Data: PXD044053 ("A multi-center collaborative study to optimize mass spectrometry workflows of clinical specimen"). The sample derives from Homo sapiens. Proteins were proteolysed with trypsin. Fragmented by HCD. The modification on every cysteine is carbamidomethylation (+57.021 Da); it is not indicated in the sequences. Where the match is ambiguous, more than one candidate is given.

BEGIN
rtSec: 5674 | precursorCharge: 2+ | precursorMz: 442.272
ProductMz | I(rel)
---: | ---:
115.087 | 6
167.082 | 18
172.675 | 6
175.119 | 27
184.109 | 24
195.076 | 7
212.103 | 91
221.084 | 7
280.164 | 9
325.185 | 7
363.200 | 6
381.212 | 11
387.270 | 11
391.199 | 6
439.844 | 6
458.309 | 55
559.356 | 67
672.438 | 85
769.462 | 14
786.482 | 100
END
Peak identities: 786.482 (y7), 212.103 (b2), 672.438 (y6), 559.356 (y5), 458.309 (y4), 175.119 (y1), 184.109 (a2), 769.462 (y7-NH3), 387.270 (y3), 195.076 (b2-NH3), 325.185 (b3)
Assignment: PNLTALVR
Est. probability: 0.99
Modifications: none
Molecular formula: C39H70N12O11
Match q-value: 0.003
Protein's organism: Homo sapiens